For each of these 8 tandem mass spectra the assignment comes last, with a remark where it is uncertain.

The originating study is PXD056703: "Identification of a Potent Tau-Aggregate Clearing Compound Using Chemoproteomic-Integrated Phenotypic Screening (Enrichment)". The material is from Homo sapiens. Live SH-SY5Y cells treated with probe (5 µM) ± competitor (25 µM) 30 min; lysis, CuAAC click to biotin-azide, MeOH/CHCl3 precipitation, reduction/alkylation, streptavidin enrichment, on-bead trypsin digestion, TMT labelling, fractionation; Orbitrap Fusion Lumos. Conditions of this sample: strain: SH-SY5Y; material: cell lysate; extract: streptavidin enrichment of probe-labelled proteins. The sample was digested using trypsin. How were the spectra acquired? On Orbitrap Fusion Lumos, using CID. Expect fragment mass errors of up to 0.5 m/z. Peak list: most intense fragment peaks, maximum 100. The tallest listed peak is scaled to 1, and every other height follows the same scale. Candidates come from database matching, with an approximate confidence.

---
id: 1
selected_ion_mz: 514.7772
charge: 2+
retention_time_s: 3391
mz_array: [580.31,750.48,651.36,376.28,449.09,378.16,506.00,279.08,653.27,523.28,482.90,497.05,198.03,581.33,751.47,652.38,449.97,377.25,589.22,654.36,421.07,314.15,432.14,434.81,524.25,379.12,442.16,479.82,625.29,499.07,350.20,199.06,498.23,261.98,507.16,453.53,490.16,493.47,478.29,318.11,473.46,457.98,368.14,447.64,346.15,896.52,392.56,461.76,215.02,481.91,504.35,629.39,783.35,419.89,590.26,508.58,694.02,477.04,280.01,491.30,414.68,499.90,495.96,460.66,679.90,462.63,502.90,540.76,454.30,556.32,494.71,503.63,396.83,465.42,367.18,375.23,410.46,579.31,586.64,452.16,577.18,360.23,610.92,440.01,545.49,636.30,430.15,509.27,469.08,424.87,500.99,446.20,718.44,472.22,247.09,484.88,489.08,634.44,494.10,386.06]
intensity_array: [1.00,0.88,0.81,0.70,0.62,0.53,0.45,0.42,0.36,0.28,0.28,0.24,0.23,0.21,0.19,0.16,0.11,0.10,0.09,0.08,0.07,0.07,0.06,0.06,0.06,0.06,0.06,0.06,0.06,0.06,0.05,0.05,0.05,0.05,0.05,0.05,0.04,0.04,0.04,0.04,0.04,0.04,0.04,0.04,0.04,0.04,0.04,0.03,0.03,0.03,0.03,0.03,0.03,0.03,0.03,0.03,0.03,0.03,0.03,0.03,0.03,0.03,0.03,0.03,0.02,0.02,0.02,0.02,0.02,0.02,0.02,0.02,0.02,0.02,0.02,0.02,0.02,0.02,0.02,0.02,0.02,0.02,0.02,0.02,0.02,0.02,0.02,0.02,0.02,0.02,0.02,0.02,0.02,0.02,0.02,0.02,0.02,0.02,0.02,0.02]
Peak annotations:
y1 376.28
y2 523.28
y3 580.31
y4 651.36
y5 750.48
b2 279.08
b3 378.16
b4 449.09
b6 653.27
a3 350.20
parent-18^2 506.00
y1+i 377.25
b3+i 379.12
b4+i 449.97
y2+i 524.25
y3+i 581.33
y4+i 652.38
b6+i 654.36
y5+i 751.47
Proposed peptides:
- M(+15.99)MVAGFK(+229.16) (prob. 55%)
- MM(+15.99)VAGFK(+229.16) (prob. 45%)
Precursor neutral mass: 1027.540 Da

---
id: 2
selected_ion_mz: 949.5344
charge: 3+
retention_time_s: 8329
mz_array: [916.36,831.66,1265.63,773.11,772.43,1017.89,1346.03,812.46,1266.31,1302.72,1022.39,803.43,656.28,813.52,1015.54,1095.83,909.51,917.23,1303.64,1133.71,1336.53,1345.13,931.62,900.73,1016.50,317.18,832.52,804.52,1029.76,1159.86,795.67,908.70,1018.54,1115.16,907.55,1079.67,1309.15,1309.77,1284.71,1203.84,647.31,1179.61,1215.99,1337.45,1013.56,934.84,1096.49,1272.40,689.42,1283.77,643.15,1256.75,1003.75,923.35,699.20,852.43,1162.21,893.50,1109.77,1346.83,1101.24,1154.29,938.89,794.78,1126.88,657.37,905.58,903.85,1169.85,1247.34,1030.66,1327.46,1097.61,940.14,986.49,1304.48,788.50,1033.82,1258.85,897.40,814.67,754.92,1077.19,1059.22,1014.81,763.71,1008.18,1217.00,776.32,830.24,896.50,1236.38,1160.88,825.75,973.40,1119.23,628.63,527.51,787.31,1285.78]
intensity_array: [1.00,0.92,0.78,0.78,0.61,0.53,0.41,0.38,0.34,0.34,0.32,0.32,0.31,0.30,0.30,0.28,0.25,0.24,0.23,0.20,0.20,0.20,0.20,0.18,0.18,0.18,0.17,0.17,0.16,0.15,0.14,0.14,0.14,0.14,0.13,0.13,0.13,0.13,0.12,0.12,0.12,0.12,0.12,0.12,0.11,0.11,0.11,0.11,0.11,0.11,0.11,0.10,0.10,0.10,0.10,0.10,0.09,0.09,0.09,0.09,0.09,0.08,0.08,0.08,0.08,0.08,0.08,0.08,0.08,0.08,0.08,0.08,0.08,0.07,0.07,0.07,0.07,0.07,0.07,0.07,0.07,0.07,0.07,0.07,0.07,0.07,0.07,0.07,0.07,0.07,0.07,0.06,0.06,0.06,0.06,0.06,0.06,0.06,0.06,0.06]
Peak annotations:
y7 812.46
y8 1169.85
y9 1283.77
y10^2 699.20
y11^2 772.43
y14^2 916.36
y15^2 973.40
y16^2 1022.39
y17^2 1095.83
y20^2 1265.63
b1 317.18
b3 527.51
b4 656.28
b5 803.43
b7 1015.54
b10 1302.72
b14^2 1017.89
b16^2 1109.77
b18^2 1215.99
b19^2 1272.40
b20^2 1336.53
b4+i 657.37
b5+i 804.52
b7+i 1016.50
b10+i 1303.64
Proposed peptides:
- (+229.16)-SPIEFPDTADFLNK(+229.16)PSVILQR isolated at M+1 (prob. 98%)
Bonds covered: 15 of 20; Precursor neutral mass: 2845.581 Da (M+1 peak); Order taken from the database: P2-I3, T8-D10, P15-S16, V17-I18

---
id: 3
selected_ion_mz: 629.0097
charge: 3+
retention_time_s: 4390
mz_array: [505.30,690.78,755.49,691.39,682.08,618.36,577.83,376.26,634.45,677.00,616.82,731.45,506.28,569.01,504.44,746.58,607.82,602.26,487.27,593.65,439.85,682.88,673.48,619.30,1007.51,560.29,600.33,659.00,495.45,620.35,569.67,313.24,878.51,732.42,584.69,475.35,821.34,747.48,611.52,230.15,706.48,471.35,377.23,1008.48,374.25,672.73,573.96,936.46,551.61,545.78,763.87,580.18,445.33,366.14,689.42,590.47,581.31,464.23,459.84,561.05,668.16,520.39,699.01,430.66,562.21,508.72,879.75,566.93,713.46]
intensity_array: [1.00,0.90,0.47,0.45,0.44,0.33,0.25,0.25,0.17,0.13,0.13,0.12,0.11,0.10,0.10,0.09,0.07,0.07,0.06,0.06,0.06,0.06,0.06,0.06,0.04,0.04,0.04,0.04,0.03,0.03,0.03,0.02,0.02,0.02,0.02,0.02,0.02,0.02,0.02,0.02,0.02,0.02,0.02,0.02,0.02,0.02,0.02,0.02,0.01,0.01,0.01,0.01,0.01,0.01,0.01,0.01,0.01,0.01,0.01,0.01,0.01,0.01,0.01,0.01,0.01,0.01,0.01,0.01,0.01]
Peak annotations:
y1 376.26
y2 505.30
y3 618.36
y4 731.45
y5 878.51
y5^2 439.85
y6^2 475.35
b5 821.34
b7 1007.51
b7^2 504.44
b8^2 577.83
b9^2 634.45
b10^2 690.78
b11^2 755.49
y2-18 487.27
y3-18 600.33
b8-18^2 569.01
b10-18^2 682.08
b11-18^2 746.58
y1+i 377.23
y2+i 506.28
y3+i 619.30
y4+i 732.42
b7+i 1008.48
Proposed peptides:
- K(+229.16)SFNDDAM(+15.99)LIEK(+229.16) (prob. 70%)
- (+229.16)-KSFNDDAM(+15.99)LIEK(+229.16) (prob. 25%)
Precursor neutral mass: 1884.007 Da

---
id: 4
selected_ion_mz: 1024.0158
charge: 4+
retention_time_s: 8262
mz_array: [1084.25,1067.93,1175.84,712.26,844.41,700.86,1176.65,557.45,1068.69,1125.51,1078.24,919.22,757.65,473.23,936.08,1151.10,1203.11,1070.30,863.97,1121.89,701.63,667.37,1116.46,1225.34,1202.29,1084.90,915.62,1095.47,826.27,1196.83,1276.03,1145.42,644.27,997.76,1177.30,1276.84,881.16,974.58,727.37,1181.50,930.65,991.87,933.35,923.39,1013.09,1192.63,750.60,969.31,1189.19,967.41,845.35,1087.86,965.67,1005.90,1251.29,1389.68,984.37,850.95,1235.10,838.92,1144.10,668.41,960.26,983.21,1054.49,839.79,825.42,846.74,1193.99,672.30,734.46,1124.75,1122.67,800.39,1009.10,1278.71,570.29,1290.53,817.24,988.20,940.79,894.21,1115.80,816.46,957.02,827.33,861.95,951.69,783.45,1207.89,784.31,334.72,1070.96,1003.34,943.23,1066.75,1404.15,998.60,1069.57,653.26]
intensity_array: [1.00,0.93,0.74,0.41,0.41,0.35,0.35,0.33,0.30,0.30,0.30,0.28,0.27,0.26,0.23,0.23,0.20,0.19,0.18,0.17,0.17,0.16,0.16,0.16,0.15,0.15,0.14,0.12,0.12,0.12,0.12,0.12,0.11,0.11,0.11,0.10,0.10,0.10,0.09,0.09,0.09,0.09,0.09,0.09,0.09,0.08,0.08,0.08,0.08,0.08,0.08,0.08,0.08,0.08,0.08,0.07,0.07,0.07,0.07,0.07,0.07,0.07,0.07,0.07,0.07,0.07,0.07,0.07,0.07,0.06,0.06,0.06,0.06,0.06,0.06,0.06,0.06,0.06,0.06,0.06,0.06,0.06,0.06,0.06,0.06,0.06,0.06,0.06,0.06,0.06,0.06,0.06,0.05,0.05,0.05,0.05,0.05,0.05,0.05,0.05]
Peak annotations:
y2 473.23
y5^2 557.45
y8^2 700.86
y9^2 757.65
y11^2 919.22
y14^2 1067.93
y15^2 1125.51
y16^2 1175.84
y17^2 1225.34
y18^2 1276.03
y24^3 1084.25
y25^3 1121.89
b6 644.27
b8 844.41
b10 1054.49
b23^2 1290.53
b8-18 826.27
b9-18 or b17^2 923.39
b8-18+i 827.33
b8+i 845.35
Proposed peptides:
- IC(+57.02)DVGVSLPLDENMTVTDPEAC(+57.02)YIGTEPWK(+229.16)PK(+229.16) (prob. 99%)
Precursor mass error: +1.0 ppm; Bonds covered: 14 of 31; Precursor neutral mass: 4092.034 Da; Order taken from the database: I1-V6, P9-L10, D11-M14, P19-A21, C22-Y23, G25-E27, P28-K30, P31-K32

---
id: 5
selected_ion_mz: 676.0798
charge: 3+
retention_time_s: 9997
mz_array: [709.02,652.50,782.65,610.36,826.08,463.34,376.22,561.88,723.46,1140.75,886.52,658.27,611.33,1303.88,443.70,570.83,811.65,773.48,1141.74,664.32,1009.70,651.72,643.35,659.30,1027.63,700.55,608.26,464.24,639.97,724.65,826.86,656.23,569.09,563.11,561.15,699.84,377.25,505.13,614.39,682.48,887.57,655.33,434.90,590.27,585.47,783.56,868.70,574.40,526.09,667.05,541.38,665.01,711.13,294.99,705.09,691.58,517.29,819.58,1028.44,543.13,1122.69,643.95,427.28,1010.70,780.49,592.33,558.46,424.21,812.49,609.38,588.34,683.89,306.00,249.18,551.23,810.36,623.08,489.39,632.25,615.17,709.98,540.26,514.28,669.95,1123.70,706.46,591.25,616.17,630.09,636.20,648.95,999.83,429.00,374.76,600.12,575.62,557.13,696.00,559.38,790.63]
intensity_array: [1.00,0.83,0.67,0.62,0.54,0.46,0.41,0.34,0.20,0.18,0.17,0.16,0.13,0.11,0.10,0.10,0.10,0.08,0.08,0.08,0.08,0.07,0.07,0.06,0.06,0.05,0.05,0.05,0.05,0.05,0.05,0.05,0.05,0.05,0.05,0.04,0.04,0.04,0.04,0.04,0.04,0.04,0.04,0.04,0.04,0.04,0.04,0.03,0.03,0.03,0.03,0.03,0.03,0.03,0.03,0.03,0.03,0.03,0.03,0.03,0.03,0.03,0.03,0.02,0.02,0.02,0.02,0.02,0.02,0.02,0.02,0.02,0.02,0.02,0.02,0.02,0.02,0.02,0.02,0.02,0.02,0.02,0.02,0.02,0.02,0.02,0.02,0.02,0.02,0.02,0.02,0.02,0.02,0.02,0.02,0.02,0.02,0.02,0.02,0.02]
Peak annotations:
y1 376.22
y2 463.34
y3 610.36
y4 723.46
y5 886.52
y5^2 443.70
b4 682.48
b5 811.65
b7 1027.63
b8 1140.75
b8^2 570.83
b9 1303.88
b9^2 652.50
b10^2 709.02
b11^2 782.65
b12^2 826.08
y3-18 592.33
b8-18 1122.69
b8-18^2 561.88
b11-18^2 773.48
y1+i 377.25
y2+i 464.24
y3+i 611.33
y4+i 724.65
b5+i 812.49
y5+i 887.57
b7+i 1028.44
b8+i 1141.74
Proposed peptides:
- (+229.16)-LIILEN(+0.98)TIYLFSK(+229.16) (prob. 95%)
Precursor mass error: +0.4 ppm; Bonds covered: 8 of 12; Precursor neutral mass: 2025.218 Da; Order taken from the database: L1-L4, N6-T7

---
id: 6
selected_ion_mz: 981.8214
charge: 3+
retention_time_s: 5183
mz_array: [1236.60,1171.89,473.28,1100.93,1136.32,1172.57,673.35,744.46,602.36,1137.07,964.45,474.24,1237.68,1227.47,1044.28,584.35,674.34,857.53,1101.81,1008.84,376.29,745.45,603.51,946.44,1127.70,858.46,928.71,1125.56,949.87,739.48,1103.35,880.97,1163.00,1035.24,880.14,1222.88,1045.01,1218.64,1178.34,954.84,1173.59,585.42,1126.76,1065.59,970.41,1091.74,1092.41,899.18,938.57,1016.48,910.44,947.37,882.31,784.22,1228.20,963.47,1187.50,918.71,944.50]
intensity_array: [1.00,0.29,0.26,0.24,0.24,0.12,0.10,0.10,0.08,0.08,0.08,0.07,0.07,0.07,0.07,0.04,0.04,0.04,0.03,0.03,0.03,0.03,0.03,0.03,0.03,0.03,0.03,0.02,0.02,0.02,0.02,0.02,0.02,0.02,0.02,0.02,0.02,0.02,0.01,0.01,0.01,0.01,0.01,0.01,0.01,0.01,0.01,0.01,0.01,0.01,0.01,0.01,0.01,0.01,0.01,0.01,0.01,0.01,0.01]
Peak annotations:
y1 376.29
y2 473.28
y3 602.36
y4 673.35
y5 744.46
y6 857.53
b6 739.48
b18^2 1100.93
b19^2 1136.32
b20^2 1171.89
y3-18 584.35
y2+i 474.24
y3-18+i 585.42
y3+i 603.51
y4+i 674.34
y5+i 745.45
Proposed peptides:
- K(+229.16)AAAPAPEEEMDEC(+57.02)EQALAAEPK(+229.16) (prob. 70%)
- (+229.16)-KAAAPAPEEEMDEC(+57.02)EQALAAEPK(+229.16) (prob. 30%)
Precursor neutral mass: 2942.442 Da

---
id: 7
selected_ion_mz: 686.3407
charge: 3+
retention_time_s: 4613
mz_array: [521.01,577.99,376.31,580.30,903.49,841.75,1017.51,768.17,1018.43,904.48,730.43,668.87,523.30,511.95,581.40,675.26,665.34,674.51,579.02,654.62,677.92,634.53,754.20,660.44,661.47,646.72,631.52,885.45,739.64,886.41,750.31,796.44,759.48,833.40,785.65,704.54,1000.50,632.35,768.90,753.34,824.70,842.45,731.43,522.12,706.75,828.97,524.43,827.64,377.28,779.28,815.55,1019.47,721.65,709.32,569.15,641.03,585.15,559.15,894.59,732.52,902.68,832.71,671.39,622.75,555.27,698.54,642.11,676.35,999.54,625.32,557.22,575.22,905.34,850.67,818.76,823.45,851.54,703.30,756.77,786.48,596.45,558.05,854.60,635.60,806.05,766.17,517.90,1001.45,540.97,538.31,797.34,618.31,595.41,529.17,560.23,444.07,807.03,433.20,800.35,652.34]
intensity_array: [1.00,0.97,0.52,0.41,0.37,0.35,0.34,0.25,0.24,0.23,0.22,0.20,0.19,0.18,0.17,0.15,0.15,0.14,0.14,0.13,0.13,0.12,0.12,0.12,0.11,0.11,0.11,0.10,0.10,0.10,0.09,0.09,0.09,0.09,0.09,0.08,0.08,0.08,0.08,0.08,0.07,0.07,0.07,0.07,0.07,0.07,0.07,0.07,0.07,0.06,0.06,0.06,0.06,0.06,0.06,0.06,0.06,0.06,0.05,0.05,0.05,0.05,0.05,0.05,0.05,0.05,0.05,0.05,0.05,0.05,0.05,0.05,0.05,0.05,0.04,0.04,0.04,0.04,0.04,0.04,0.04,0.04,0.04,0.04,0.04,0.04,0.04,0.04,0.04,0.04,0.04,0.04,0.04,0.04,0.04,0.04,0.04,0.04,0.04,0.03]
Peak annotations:
y1 376.31
y2 523.30
y3 580.30
y5 796.44
y7^2 521.01
y8^2 577.99
y9^2 634.53
y10^2 677.92
b8 703.30
b10 903.49
b11 1017.51
b13^2 631.52
b15^2 739.64
b16^2 768.17
b17^2 841.75
y10-18^2 668.87
b15-18^2 730.43
b10-18 or y15-18^2 885.45
y1+i 377.28
y2+i 524.43
y3+i 581.40
y5+i 797.34
b10+i 904.48
b11+i 1018.43
Proposed peptides:
- IGVSSDSGSINPM(+15.99)SEGFK(+229.16) (prob. 99%)
Precursor mass error: +0.8 ppm; Bonds covered: 8 of 17; Precursor neutral mass: 2056.000 Da; Order taken from the database: I1-G8, P12-M13, S14-E15

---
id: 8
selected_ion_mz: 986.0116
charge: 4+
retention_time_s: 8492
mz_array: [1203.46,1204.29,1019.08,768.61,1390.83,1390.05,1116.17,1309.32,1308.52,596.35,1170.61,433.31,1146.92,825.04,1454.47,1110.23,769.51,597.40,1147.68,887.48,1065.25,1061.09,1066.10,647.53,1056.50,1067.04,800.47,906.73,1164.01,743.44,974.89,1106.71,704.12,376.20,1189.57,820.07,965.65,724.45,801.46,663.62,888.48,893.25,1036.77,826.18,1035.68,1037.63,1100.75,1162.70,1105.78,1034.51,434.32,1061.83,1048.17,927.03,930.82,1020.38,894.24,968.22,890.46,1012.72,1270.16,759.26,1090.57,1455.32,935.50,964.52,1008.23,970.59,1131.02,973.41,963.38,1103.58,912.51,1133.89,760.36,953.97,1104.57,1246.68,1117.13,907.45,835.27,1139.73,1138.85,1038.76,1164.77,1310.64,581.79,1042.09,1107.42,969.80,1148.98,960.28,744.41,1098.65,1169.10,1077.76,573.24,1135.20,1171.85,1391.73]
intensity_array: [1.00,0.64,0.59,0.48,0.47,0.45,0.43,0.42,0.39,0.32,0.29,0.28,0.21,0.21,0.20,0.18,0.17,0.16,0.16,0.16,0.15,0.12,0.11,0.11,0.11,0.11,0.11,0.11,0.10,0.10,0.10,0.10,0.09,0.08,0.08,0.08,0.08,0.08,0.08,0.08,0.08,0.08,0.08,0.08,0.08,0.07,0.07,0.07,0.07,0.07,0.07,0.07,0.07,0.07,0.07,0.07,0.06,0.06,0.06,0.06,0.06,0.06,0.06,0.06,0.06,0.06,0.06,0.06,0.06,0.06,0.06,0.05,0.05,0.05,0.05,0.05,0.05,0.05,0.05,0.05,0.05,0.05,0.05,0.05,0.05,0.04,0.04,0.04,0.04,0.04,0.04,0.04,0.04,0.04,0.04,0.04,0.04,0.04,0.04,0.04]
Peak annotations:
y1 376.20
y2 433.31
y3 596.35
y4 743.44
y5 800.47
y6 887.48
y7 1034.51
y8 1162.70
y15^2 1008.23
y16^2 1036.77
y17^2 1065.25
b5 724.45
b10^2 647.53
b11^2 704.12
b14^2 906.73
b22^2 1308.52
b23^2 1390.05
y11^2 or b12^2 768.61
y12^2 or b13^2 825.04
b19^2 or y18^2 1146.92
b20^2 or y19^2 1203.46
y2+i 434.32
y3+i 597.40
y4+i 744.41
y6+i 888.48
Proposed peptides:
- (+229.16)-GLQPVPDEEVIELYGGTQHIPLYQM(+15.99)SGFYGK(+229.16) isolated at M+1 (prob. 90%)
Bonds covered: 15 of 30; Precursor neutral mass: 3940.017 Da (M+1 peak); Order taken from the database: G1-V5, P6-V10, E12-Y14, T17-L22